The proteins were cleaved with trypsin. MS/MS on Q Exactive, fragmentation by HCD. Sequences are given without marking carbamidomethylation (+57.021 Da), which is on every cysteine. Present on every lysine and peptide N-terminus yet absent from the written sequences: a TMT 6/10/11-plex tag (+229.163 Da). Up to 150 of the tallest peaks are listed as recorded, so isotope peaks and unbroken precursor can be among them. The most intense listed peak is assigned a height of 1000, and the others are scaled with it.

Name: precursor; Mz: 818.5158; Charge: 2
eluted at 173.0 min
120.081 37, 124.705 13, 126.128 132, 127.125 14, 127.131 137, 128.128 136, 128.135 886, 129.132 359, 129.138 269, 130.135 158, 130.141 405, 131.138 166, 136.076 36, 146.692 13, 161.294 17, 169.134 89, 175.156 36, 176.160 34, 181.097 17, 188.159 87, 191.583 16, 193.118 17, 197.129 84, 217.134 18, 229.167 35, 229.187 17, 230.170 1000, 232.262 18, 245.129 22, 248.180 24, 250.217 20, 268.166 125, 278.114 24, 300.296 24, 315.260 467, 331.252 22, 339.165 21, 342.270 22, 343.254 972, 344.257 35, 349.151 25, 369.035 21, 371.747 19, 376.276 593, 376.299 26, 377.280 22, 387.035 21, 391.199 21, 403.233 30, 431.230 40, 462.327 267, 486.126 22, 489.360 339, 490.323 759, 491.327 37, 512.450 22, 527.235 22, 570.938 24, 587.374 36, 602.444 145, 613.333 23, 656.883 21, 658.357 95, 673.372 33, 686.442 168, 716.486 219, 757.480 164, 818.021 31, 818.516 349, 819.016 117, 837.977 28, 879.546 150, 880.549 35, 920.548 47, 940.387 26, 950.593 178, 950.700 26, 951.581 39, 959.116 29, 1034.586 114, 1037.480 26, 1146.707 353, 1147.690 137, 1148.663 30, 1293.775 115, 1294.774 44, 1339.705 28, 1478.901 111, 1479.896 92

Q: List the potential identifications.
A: LFPVAYNLIK
Reliability: 99%

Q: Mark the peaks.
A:
immonium F 120.081
reporter 126.128
reporter 127.125
reporter 127.131
reporter 128.128
reporter 128.135
reporter 129.132
reporter 129.138
reporter 130.135
reporter 130.141
reporter 131.138
immonium Y 136.076
internal-PV-CO 169.134
internal-PV 197.129
internal-FP-CO 217.134
cleaved tag 230.170
internal-FP 245.129
internal-PVA 268.166
internal-YN 278.114
a1 315.260
b1 343.254
b1+i 344.257
internal-AYN 349.151
y1 376.276
y1+i 377.280
internal-YNL 391.199
internal-PVAY 431.230
a2 462.327
y2 489.360
b2 490.323
b2+i 491.327
b3 587.374
y3 602.444
internal-PVAYNL 658.357
b4 686.442
y4 716.486
b5 757.480
prec^2 818.516
prec^2+i 819.016
y5 879.546
y5+i 880.549
b6 920.548
y6 950.593
b7 1034.586
y8 1146.707
y9 1293.775
y9+i 1294.774

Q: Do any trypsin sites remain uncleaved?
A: Zero.

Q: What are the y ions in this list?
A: y1, y2, y3, y4, y5, y6, y8 and y9.